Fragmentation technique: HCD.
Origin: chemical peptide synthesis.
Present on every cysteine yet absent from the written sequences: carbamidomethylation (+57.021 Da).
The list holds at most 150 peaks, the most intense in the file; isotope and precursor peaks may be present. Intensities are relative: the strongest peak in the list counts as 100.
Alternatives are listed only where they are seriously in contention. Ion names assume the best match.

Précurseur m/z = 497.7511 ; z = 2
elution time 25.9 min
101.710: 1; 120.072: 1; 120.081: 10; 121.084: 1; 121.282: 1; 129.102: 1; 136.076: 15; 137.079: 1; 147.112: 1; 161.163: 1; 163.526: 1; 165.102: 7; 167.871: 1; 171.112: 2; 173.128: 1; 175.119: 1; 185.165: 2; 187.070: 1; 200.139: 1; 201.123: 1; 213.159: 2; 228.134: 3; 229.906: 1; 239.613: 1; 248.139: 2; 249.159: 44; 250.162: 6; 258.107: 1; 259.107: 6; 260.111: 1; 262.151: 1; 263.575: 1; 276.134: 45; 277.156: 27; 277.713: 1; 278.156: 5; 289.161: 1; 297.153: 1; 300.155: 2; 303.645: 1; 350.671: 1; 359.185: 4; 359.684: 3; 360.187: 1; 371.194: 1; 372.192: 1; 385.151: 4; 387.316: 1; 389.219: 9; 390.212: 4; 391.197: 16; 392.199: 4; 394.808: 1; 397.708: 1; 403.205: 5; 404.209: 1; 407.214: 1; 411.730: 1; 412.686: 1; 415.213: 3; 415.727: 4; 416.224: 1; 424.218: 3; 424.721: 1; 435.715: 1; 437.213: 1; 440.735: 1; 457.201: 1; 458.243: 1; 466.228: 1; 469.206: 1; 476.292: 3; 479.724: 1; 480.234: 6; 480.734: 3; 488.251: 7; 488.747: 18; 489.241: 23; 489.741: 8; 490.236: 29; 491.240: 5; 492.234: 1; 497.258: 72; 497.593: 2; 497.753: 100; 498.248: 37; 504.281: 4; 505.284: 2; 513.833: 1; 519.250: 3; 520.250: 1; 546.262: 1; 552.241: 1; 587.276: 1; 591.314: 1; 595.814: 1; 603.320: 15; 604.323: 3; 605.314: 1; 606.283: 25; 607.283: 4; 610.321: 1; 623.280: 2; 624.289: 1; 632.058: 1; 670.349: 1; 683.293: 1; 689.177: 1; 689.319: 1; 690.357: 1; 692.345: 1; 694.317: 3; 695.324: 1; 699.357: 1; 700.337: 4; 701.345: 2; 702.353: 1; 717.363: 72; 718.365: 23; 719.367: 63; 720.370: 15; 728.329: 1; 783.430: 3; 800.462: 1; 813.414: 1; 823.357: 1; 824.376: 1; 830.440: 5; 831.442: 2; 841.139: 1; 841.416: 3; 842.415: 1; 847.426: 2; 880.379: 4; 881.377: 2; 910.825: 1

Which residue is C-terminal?
Arginine, i.e. R.

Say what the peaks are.
175.12 y1+ +R, 289.16 y2+ +N, 390.21 y3+ +T, 519.25 y4+ +E, 606.28 y5+ +S, 303.65 y5++, 719.37 y6+ +L, 847.43 y7+ +Q, 424.22 y7++, 276.13 b2+ +FQ, 389.22 b3+ +L, 415.21 y7-H2O++, 259.11 b2-NH3+, 372.19 b3-NH3+, 458.24 b4-H2O+, 587.28 b5-H2O+, 689.32 b6-NH3+, 248.14 a2+, 488.75 precursor-H2O++, 489.24 precursor-NH3++, 497.75 precursor++, 173.13 int(LS-CO), 201.12 int(LS), 120.08 imm F, 121.08 imm F iso1, 260.11 b2-NH3+ iso1, 424.72 y7++ iso1, 489.74 precursor-NH3++ iso1, 520.25 y4+ iso1, 607.28 y5+ iso1, 720.37 y6+ iso1

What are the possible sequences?
FQLSETNR
Confidence in the match: confident
Further peaks fit a co-eluting peptide: YLNLSNNR (2+), giving 277.16 b2+, 391.20 b3+, 403.21 y3+, 490.24 y4+, 504.28 b4+, 591.31 b5+, 603.32 y5+, 717.36 y6+